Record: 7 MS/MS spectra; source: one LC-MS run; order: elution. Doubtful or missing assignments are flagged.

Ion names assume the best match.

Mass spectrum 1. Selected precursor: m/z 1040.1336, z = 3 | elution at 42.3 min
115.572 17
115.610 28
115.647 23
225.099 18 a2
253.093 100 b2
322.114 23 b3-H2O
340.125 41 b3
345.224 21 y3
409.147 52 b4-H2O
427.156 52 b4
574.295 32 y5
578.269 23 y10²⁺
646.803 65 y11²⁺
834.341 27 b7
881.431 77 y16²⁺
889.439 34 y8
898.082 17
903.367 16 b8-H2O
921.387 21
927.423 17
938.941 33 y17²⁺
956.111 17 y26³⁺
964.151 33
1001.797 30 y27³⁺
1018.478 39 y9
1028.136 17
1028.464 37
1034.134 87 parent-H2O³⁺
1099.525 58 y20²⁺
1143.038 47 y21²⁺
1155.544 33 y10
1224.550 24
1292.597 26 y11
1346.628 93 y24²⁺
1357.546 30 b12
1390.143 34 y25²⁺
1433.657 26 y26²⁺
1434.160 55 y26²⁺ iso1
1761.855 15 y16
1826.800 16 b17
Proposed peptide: DHSSPFYSPSHN[Deamidated]GLLADHHESLDNDVAR, almost certain
PTMs: deamidation on N12; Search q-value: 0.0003

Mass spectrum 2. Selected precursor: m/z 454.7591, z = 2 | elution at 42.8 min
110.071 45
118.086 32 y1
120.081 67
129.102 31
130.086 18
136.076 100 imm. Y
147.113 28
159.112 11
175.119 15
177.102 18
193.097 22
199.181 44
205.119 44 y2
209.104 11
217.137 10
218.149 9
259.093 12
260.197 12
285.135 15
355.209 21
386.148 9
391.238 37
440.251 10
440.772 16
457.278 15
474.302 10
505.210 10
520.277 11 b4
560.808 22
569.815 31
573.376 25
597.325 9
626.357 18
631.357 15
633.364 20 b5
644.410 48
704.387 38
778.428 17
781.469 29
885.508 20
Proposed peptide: KDLYLASV, more likely than not

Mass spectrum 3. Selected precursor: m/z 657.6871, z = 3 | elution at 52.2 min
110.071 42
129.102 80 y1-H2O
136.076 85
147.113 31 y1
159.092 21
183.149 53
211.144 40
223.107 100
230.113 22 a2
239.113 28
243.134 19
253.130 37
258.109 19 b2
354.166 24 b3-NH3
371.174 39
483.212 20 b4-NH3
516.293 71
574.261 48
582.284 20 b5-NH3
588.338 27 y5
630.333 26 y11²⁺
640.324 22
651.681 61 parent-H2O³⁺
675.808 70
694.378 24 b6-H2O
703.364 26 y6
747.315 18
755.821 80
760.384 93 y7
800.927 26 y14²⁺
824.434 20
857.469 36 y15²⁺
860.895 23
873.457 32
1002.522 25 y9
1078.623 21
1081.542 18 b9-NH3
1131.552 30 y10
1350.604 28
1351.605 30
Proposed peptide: QEIEVLKEEIGN[Deamidated]AQLEK, highly likely
PTMs: deamidation on N12; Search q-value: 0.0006

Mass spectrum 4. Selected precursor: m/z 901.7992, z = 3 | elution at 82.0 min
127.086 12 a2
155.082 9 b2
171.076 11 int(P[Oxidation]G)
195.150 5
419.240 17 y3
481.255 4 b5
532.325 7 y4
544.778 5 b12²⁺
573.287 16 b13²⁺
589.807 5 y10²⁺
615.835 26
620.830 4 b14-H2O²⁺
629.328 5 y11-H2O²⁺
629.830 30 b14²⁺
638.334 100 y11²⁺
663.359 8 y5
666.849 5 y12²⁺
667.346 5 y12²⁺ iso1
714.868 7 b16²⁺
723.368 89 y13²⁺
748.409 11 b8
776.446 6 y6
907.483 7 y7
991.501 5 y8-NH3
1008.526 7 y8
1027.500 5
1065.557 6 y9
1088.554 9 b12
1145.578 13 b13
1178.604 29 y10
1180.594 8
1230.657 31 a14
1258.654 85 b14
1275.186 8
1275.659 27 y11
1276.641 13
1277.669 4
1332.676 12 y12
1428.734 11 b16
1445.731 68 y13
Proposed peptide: GPP[Oxidation]GRPGLPGADGLP[Oxidation]GPP[Oxidation]GTMLMLPFR, about even; or GPPGRP[Oxidation]GLPGADGLP[Oxidation]GPP[Oxidation]GTMLMLPFR, less likely
The peaks do not settle the modification site.

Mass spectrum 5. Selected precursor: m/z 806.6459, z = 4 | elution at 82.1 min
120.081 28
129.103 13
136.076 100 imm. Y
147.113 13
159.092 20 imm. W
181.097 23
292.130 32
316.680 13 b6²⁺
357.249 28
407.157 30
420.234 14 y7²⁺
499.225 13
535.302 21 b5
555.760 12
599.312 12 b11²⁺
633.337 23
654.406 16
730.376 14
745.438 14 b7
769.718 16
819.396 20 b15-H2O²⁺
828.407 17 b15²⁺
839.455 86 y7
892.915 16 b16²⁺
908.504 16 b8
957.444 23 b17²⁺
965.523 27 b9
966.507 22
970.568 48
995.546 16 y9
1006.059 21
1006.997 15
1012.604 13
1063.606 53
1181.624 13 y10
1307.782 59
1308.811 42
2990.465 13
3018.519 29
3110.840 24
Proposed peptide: VHGQLPLYGMTIEESEEEWGVPHCLTLR, highly likely
PTMs: none; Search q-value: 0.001

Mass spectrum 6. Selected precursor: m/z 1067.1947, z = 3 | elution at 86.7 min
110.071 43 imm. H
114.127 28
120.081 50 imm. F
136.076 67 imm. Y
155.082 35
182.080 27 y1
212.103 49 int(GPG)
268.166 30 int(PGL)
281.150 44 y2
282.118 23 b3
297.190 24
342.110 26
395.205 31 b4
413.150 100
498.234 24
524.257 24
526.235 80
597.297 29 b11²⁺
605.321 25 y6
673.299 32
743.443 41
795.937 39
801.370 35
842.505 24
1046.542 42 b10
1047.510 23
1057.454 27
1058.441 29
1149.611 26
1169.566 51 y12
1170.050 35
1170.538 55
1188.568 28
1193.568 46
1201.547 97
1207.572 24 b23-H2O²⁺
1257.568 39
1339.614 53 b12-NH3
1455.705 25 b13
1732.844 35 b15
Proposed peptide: GSHIPESPLQFYVNYPNSGSVSAYGPGLVY, highly likely
PTMs: none; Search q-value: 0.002

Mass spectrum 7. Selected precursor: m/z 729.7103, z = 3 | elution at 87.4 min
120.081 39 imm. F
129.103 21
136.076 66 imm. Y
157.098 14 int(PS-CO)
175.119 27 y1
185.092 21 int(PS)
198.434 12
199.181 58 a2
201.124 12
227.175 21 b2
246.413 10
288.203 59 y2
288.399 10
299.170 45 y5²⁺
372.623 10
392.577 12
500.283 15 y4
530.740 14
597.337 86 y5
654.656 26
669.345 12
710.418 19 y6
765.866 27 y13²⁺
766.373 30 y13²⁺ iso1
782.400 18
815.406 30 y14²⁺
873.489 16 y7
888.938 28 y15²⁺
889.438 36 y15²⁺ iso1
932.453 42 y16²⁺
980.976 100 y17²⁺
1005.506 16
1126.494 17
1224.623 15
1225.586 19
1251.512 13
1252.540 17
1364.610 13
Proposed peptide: LLPSFVSSENAFYLPPDLR + a sodium ion in place of a proton (+21.982 Da) (site open), highly likely

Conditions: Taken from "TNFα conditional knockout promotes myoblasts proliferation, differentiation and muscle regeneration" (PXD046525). The sample was sourced from Mus musculus. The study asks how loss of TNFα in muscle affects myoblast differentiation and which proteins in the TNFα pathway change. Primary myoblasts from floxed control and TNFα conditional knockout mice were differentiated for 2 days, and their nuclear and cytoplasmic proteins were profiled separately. Nuclear/cytoplasmic protein kit extraction, sonication, acetone precipitation, trypsin digestion, DTT/IAA; nanoLC (EASY-nLC 1200, 25 cm C18, 90 min gradient) on Orbitrap Exploris 480 with FAIMS (-45/-65 V), DDA top-25 HCD. Sample conditions: material: primary myoblasts; genotype: floxed control (Tnf flox); time: 2 days differentiation; extract: nuclear protein fraction. The protease here was trypsin. Setup: Orbitrap Exploris 480, HCD.